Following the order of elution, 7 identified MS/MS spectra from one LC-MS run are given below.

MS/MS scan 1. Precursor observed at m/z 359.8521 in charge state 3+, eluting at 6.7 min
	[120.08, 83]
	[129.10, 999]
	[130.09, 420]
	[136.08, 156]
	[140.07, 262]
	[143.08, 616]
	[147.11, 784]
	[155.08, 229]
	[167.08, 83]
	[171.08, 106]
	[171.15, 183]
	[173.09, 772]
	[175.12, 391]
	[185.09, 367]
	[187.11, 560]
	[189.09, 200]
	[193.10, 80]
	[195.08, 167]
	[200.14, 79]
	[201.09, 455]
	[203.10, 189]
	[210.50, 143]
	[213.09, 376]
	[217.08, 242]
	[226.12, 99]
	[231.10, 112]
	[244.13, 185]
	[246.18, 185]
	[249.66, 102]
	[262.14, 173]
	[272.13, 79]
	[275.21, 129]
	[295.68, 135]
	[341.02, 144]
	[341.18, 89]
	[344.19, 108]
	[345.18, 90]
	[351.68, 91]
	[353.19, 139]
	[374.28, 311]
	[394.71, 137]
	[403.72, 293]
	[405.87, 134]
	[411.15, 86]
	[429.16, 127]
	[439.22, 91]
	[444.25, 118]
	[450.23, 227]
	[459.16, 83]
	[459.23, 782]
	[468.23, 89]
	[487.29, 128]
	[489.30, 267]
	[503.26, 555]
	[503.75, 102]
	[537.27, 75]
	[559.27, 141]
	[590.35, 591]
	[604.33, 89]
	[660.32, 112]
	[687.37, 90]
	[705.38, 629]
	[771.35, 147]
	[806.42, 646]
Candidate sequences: {"AAETDTDKVK": 0.99}
Mods: none; Explained intensity: 63%; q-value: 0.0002
Annotated peaks:
ion	m/z
y1-H2O	129.10
y1	147.11
y8-H2O++	459.23
internal AE-CO	173.09
y7	806.42
y6	705.38
b2	143.08
y5	590.35
internal AE	201.09
y1-NH3	130.09
internal ET-H2O	213.09
y3	374.28
y7++	403.72
y4	489.30
internal TD	217.08
internal TD-CO	189.09
internal ET-CO	203.10
y2	246.18
a3	244.13
y6++	353.19
y7-H2O++	394.71
y5++	295.68
internal TDKV	444.25
internal ET	231.10
y6-H2O++	344.19
internal TDK	345.18
y6-H2O	687.37
y8++	468.23
b3	272.13

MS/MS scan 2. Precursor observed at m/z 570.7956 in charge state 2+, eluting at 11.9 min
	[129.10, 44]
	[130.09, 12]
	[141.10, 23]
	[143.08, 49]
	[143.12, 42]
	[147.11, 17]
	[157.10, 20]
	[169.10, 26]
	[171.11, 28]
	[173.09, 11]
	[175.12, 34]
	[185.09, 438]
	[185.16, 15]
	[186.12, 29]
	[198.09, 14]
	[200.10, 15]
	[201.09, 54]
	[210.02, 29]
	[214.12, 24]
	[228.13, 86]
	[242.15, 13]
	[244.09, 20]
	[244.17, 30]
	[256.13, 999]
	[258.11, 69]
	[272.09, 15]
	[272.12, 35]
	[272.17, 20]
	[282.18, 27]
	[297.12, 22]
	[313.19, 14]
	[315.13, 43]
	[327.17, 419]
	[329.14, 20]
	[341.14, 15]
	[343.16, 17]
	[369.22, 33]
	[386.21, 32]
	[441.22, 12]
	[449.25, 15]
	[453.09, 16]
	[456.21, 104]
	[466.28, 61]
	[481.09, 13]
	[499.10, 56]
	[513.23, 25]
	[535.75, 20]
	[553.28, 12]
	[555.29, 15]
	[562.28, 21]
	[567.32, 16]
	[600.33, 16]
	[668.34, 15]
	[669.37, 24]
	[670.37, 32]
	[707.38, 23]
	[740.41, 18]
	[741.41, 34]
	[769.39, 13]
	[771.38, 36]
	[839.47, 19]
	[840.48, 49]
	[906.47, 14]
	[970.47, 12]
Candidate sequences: {"GIAQGM[+15.9949]TPPPR": 0.90}
Mods: oxidation on M6; Explained intensity: 11%; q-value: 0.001
Annotated peaks:
ion	m/z
y4	466.28
a2	143.12
y7	771.38
y1	175.12
y3	369.22
b2	171.11
y7-CH4SO	707.38
precursor-NH3++	562.28
y2	272.17
y5	567.32
y4-NH3	449.25
y9-CH4SO	906.47
b3	242.15
y8-H2O++	441.22
y9	970.47

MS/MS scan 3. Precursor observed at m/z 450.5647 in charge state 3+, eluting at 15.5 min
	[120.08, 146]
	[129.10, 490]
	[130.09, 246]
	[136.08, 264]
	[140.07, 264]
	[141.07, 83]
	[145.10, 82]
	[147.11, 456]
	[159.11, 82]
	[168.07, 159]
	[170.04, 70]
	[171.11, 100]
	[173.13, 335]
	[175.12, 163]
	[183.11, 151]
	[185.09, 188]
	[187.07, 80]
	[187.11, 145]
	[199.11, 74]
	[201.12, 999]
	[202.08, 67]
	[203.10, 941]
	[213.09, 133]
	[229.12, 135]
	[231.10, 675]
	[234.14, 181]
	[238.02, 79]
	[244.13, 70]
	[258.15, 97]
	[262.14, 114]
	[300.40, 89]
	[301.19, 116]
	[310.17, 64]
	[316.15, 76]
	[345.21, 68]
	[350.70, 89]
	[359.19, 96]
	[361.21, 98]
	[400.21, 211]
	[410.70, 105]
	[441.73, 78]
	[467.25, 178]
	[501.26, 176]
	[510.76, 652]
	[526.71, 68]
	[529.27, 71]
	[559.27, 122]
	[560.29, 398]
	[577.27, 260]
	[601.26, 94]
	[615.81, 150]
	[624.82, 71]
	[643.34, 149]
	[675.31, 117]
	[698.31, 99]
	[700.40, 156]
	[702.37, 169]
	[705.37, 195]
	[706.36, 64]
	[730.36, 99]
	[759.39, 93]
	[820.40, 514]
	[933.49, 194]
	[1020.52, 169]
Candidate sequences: {"TEVSIDKSEVDK": 0.99}
Mods: none; Explained intensity: 66%; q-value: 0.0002
Annotated peaks:
ion	m/z
internal SI	201.12
a2	203.10
b2	231.10
y9++	510.76
y7	820.40
y1-H2O	129.10
y1	147.11
y10++	560.29
internal SI-CO	173.13
y5	577.27
y1-NH3	130.09
y6	705.37
y8	933.49
y8++	467.25
y9	1020.52
internal SI-H2O	183.11
y11-H2O++	615.81
internal VS	187.11
internal EV	229.12
b2-H2O	213.09
y5-H2O	559.27
y2	262.14
y7++	410.70
y3	361.21
internal VS-CO	159.11
internal EVS	316.15
y11++	624.82
y2-H2O	244.13

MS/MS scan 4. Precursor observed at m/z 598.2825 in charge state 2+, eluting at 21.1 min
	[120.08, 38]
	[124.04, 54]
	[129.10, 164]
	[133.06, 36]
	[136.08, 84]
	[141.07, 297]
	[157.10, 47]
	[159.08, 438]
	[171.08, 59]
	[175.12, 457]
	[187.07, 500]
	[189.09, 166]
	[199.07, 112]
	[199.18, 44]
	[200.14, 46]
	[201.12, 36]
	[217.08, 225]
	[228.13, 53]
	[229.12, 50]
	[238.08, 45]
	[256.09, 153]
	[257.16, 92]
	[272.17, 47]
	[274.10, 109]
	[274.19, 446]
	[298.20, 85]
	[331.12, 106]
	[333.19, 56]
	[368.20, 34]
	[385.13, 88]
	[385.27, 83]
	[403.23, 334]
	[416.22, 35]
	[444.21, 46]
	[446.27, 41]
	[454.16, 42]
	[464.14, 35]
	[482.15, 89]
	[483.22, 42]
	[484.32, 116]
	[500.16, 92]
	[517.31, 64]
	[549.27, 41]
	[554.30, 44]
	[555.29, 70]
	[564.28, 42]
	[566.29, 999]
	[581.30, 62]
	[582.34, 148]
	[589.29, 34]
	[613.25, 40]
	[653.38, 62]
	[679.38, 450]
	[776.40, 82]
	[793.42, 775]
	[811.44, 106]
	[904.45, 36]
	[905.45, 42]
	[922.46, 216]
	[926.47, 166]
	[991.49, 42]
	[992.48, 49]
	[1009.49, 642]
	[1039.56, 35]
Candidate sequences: {"GESENLYEVR": 0.99}
Mods: none; Explained intensity: 73%; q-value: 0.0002
Annotated peaks:
ion	m/z
y4	566.29
y6	793.42
y8	1009.49
b2	187.07
y1	175.12
y5	679.38
y2	274.19
a2	159.08
y3	403.23
internal ES	217.08
y7	922.46
internal ES-CO	189.09
b3-H2O	256.09
internal ES-H2O	199.07
b3	274.10
internal SEN	331.12
b5-NH3	500.16
y2-NH3	257.16
b4-H2O	385.13
imm. Y	136.08
y6-NH3	776.40
internal NL	228.13
internal EV	229.12
internal NL-CO	200.14
y8-H2O	991.49
internal EV-CO	201.12
y7-H2O	904.45

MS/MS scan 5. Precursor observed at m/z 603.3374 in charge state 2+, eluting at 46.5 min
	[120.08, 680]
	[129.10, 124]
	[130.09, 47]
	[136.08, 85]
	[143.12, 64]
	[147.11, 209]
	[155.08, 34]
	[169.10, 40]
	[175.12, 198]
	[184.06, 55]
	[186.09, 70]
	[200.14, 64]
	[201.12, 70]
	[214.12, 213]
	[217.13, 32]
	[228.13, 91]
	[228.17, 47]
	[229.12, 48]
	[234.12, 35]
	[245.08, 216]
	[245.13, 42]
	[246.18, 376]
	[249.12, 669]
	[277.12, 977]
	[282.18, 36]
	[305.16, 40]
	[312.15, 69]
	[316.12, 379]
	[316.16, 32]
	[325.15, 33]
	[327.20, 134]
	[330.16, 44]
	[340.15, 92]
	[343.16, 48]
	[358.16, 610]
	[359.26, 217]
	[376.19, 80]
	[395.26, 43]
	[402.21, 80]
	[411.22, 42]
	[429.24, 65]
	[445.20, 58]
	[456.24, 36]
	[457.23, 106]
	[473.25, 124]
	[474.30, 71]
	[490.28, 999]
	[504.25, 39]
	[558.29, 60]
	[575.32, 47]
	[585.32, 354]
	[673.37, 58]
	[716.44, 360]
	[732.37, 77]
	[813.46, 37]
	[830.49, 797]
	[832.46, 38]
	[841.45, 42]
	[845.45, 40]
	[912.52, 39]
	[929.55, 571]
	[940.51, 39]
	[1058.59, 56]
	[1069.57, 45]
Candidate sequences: {"FEVNIIPAFR": 0.99}
Mods: none; Explained intensity: 61%; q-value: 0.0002
Annotated peaks:
ion	m/z
y4	490.28
b2	277.12
y7	830.49
imm. F	120.08
a2	249.12
y8	929.55
y6	716.44
internal VN	214.12
y1	175.12
internal VNI	327.20
y4-NH3	473.25
internal NI	228.13
b3	376.19
internal EV-CO	201.12
internal NI-CO	200.14
y9	1058.59
internal EV	229.12
internal EVN	343.16
internal IIPA	395.26
internal PA	169.10
y2-NH3	305.16
y8-NH3	912.52
internal IPA	282.18
internal EVN-H2O	325.15
internal PAF	316.16

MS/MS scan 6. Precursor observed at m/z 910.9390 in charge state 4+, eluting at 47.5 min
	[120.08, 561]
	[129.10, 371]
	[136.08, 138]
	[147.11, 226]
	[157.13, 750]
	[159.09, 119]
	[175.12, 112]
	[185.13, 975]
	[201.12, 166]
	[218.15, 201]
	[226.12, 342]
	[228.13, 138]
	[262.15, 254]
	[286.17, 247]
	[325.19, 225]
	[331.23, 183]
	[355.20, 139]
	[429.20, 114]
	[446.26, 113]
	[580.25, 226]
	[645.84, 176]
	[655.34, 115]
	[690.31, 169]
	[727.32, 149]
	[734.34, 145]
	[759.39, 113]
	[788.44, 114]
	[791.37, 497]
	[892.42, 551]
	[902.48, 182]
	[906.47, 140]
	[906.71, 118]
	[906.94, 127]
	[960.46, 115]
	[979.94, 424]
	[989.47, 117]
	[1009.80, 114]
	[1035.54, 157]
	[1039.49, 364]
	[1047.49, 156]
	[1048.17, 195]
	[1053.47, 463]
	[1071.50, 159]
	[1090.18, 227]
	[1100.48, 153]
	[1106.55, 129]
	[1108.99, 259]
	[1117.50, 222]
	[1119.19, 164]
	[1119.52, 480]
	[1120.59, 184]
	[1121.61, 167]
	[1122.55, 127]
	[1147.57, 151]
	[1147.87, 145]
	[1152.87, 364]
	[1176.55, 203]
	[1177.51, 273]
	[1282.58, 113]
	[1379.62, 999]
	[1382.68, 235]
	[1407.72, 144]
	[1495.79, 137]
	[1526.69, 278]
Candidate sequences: {"LATSGANFARAFTVQFGSC[+57.0215]KFPENFTGC[+57.0215]QDLAK": 0.99}
Mods: carbamidomethylation on C19 and carbamidomethylation on C28; Explained intensity: 69%; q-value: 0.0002
Annotated peaks:
ion	m/z
y12	1379.62
b2	185.13
a2	157.13
imm. F	120.08
y8	892.42
y7	791.37
y30+++ isotope	1119.52
y18++	1053.47
y17++	979.94
y1-H2O	129.10
y31+++	1152.87
y9	1039.49
y13	1526.69
y19-NH3++	1108.99
b3	286.17
y29+++	1090.18
y1	147.11
y19++	1117.50
y32+++	1176.55
y2	218.15
y3	331.23
b13-H2O++	645.84
y12++	690.31
y2-NH3	201.12
y30+++	1119.19
y27+++	1047.49
y6	734.34
b14	1407.72
b4-H2O	355.20
internal VQ	228.13
b21-H2O++	1122.55
y25+++	960.46
y11	1282.58
y4	446.26
b15-H2O++	759.39

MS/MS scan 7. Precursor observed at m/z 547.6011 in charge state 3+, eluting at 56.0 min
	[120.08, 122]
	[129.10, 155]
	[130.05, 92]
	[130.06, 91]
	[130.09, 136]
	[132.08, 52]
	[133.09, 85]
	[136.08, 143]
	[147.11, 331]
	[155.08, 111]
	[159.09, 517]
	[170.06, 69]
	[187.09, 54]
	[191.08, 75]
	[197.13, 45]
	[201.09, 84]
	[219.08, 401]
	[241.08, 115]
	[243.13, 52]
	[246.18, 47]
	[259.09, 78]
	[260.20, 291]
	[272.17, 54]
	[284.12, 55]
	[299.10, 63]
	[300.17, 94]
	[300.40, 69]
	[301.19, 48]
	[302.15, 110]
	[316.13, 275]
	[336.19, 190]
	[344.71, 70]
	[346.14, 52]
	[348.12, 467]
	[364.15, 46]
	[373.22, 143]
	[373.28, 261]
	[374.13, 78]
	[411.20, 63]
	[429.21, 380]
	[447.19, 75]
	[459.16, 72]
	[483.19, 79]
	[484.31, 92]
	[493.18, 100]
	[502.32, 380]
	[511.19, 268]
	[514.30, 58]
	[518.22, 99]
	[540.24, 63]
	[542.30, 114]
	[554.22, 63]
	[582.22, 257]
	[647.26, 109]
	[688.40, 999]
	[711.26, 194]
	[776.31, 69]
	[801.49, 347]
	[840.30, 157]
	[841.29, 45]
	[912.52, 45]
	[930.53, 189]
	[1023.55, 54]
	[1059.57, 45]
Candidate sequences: {"M[+15.9949]AEYAEELWELLK": 0.99}
Mods: oxidation on M1; Explained intensity: 84%; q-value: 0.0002
Annotated peaks:
ion	m/z
y5	688.40
imm. W	159.09
b3	348.12
b2	219.08
internal ELW	429.21
y4	502.32
y6	801.49
y1	147.11
y2	260.20
internal WE	316.13
b4	511.19
y3	373.28
b5	582.22
b6	711.26
y5-NH3++	336.19
y7	930.53
b7	840.30
y1-H2O	129.10
imm. Y	136.08
y1-NH3	130.09
internal EE-H2O	241.08
internal LWEL	542.30
b2-CH4SO	155.08
b6-CH4SO	647.26
b4-H2O	493.18
b5-CH4SO	518.22
internal LW	300.17
y4-H2O	484.31
internal AE	201.09
a4	483.19
internal EE	259.09
a2	191.08
b4-CH4SO	447.19
y5++	344.71
b7-CH4SO	776.31
internal ELW-H2O	411.20
b3-CH4SO	284.12
internal LW-CO	272.17
internal EL	243.13
internal AEY-H2O	346.14
internal AEY	364.15
y7-H2O	912.52
y8	1059.57

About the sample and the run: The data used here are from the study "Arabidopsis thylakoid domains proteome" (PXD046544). Taxon: Arabidopsis thaliana. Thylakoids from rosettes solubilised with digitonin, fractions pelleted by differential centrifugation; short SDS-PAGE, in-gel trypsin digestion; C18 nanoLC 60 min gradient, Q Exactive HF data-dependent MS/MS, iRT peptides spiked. Recorded for this sample: strain: Col-0; genotype: wild type; material: thylakoid stroma lamellae fraction. Peptides were produced with trypsin as the protease. The fragments were produced by HCD.